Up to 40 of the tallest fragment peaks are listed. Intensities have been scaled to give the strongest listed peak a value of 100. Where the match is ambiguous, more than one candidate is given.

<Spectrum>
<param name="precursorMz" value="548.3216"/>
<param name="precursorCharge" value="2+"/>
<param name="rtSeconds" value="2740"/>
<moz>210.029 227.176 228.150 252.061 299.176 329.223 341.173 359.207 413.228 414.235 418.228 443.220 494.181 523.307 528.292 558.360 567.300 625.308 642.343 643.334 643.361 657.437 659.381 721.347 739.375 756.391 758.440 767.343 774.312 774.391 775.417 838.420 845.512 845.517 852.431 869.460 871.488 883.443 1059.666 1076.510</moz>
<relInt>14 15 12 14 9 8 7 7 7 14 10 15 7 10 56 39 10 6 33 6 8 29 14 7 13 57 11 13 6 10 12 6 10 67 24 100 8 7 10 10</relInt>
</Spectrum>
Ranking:
  IILNNPQQR | 0.90
Modified residues: none
Intensity explained: 33%
Protein: Enoyl-CoA hydratase domain-containing protein 3, mitochondrial (echdc3, A9JS71)
Species: Xenopus laevis
Order taken from the database: L3-N4, P6-R9
Ions assigned: 227.176: b2; 413.228: y3-H2O; 528.292: y4; 625.308: y5-NH3; 642.343: y5; 852.431: y7-NH3; 869.460: y7

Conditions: The sample analysed here came from Xenopus laevis. The study asks which chromatin-bound and nuclear proteins interact with Polo-like kinase 1 during unperturbed DNA replication in Xenopus egg extracts. Sperm nuclei replicated in extract for 15 or 60 minutes were cross-linked, their chromatin was sheared, and it was immunoprecipitated with anti-Plk1 or pre-immune control serum before shotgun proteomics. Proteolytic enzyme: trypsin. Spectrometer: TripleTOF 4600.